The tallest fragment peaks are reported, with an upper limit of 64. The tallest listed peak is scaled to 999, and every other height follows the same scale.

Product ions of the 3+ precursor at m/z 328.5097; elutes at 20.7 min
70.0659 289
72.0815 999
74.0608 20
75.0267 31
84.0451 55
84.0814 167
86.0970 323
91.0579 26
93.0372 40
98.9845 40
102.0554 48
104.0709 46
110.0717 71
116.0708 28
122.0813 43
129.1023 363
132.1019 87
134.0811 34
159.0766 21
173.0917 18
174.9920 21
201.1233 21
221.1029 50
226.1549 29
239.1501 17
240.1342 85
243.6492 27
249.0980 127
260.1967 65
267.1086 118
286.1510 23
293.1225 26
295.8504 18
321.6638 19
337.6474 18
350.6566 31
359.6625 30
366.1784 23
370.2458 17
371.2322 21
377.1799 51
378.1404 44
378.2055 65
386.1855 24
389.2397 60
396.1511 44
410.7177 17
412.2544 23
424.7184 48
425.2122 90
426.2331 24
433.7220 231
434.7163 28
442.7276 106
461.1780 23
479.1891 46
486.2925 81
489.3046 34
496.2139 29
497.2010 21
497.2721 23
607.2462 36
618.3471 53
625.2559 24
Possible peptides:
1. VEHETQKL (prob. 0.99)
PTMs: none
Molecular formula: C42H70N12O15
Calculated monoisotopic mass: 982.5084 Da
Explained intensity: 59%
Cleavages seen: 6 of 7
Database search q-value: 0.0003
Order taken from the database: T5-Q6
Annotated peaks: {"V immonium": 72.08, "T immonium": 74.06, "E-H2O immonium": 84.05, "K-NH3 immonium": 84.08, "L/I immonium": 86.10, "E immonium": 102.06, "H immonium": 110.07, "y(1)": 132.10, "a(2)": 201.12, "internal EH-H2O": 249.10, "y(2)": 260.20, "internal EH": 267.11, "b(3)": 366.18, "y(3)-H2O": 370.25, "y(3)-NH3": 371.23, "internal EHE-H2O": 378.14, "y(6)^2+": 378.21, "internal EHE": 396.15, "y(7)-H2O^2+": 433.72, "y(7)^2+": 442.73, "y(4)": 489.30, "internal HETQ": 496.21, "internal EHET": 497.20, "y(5)": 618.35}

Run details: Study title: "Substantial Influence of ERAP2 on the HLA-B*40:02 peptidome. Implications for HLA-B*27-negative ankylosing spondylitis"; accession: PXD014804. Sample source (organism): Homo sapiens. The sample: strain: HMy2.C1R transfected with HLA-B*40:02; material: B lymphoblastoid cells; extract: HLA class I-bound peptides (W6/32 immunoaffinity, acid elution). Enzyme: none (no digestion step). Fragmentation was carried out by HCD, with Q Exactive as the instrument.